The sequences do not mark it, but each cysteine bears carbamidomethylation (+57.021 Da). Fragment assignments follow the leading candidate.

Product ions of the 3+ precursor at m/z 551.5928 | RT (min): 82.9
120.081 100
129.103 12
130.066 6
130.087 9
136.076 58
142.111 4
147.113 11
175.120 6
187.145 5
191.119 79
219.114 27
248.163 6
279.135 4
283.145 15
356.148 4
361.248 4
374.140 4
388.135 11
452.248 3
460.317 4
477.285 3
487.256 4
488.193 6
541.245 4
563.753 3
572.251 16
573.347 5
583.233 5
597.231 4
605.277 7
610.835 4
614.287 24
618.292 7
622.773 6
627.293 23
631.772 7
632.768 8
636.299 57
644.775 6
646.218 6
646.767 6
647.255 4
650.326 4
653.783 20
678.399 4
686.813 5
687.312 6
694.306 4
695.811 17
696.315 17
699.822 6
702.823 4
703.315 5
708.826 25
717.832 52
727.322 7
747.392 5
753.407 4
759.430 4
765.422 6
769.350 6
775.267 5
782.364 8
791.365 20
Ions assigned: 147.113 (y(1)), 248.163 (y(2)), 361.248 (y(3)), 460.317 (y(4)), 765.422 (y(7)), 636.299 (y(11)²⁺), 717.832 (y(12)²⁺), 791.365 (y(13)²⁺), 219.114 (b(2)), 775.267 (b(6)), 129.103 (y(1)-H2O), 130.087 (y(1)-NH3), 573.347 (y(5)-H2O), 627.293 (y(11)-H2O²⁺), 708.826 (y(12)-H2O²⁺), 782.364 (y(13)-H2O²⁺), 191.119 (a(2)), 120.081 (immonium F), 136.076 (immonium Y)
Call: AFYPEEISSMVLTK + a calcium ion in place of two protons (+37.947 Da) (site open)
Reliability: 0.90
Neutral mass: 1651.757 Da

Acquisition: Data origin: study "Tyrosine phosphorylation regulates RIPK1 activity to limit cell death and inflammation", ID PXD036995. The sample comes from Homo sapiens. Sample details: strain: HEK293T; material: cells; genotype: overexpression of Flag-tagged human RIPK1; treatment: anti-Flag pull-down of Flag-RIPK1; extract: anti-Flag immunoprecipitate, in-gel tryptic digest. Proteins were digested with trypsin. Mass spectrometer Orbitrap Fusion, fragmentation HCD.